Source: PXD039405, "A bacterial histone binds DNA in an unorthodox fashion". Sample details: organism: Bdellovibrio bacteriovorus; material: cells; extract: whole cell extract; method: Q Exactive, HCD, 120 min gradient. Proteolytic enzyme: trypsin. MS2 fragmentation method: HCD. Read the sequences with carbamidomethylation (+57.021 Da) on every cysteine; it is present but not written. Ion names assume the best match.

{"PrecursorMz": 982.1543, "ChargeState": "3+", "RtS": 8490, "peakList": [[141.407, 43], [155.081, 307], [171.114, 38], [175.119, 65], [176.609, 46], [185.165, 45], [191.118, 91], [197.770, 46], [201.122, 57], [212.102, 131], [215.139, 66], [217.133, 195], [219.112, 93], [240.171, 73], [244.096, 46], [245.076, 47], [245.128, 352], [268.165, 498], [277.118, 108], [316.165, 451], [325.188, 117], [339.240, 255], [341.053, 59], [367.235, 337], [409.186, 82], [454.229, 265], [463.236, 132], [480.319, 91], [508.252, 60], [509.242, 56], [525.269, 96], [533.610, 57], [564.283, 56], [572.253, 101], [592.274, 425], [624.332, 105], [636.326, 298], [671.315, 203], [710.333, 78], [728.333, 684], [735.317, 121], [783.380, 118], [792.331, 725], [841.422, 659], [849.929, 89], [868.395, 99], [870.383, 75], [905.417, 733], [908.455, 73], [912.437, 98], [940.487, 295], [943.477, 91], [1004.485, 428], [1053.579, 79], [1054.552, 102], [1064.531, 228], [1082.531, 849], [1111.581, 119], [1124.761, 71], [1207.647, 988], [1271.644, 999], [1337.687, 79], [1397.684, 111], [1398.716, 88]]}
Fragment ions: 175.119 y1; 409.186 y3; 572.253 y4; 735.317 y5; 792.331 y6; 905.417 y7; 1004.485 y8; 1271.644 y11; 636.326 y11^2; 215.139 b2; 783.380 b7; 912.437 b8; 1082.531 b10; 1397.684 b13; 508.252 y4-CH4SO; 671.315 y5-CH4SO; 728.333 y6-CH4SO; 841.422 y7-CH4SO; 940.487 y8-CH4SO; 1207.647 y11-CH4SO; 1064.531 b10-H2O; 268.165 int. AVP; 316.165 int. PFA; 325.188 int. PNL; 367.235 int. PGLV; 454.229 int. EPNL; 463.236 int. PFAF; 480.319 int. PGLVI; 525.269 int. PNLEA; 592.274 int. PFAFE; 624.332 int. PNLEAV
Top candidate: LTDEPNLEAVPFAFEPGLVIGYYSM(+15.99)R, probability 99%
PTMs: oxidation on M25 | Elemental formula: C136H202N30O41S | Precursor error: +1.6 ppm | Bond coverage: 13 of 25 | Measured neutral mass: 2943.441 Da